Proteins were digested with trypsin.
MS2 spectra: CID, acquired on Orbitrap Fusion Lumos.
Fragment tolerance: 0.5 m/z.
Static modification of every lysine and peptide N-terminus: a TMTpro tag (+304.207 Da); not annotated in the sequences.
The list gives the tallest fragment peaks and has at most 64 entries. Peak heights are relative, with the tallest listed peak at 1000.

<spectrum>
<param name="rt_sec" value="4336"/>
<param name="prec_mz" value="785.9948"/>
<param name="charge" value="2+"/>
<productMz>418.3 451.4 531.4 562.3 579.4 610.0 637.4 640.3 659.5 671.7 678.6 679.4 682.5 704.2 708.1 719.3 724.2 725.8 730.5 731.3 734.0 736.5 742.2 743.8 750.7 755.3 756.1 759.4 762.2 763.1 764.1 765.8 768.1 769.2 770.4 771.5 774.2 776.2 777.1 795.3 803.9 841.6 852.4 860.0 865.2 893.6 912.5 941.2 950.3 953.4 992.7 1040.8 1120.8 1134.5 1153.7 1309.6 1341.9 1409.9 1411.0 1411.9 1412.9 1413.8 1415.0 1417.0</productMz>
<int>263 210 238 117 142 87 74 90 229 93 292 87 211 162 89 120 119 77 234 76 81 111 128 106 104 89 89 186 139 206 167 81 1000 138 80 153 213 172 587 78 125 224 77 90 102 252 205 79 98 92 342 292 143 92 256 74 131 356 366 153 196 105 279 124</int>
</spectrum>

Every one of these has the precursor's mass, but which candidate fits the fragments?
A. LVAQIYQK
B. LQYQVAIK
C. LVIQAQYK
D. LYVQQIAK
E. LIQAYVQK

E
Compare the matched b and y ions: 7 for A, 4 for B, 6 for C, 5 for D and 14 for E.

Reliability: 99%
Ions assigned: 418.3 = b(1), 451.4 = y(1), 531.4 = b(2), 579.4 = y(2), 659.5 = b(3), 678.6 = y(3), 679.4 = y(3) 13C, 730.5 = b(4), 777.1 = precursor-H2O++, 841.6 = y(4), 893.6 = b(5), 912.5 = y(5), 992.7 = b(6), 1040.8 = y(6), 1120.8 = b(7), 1153.7 = y(7)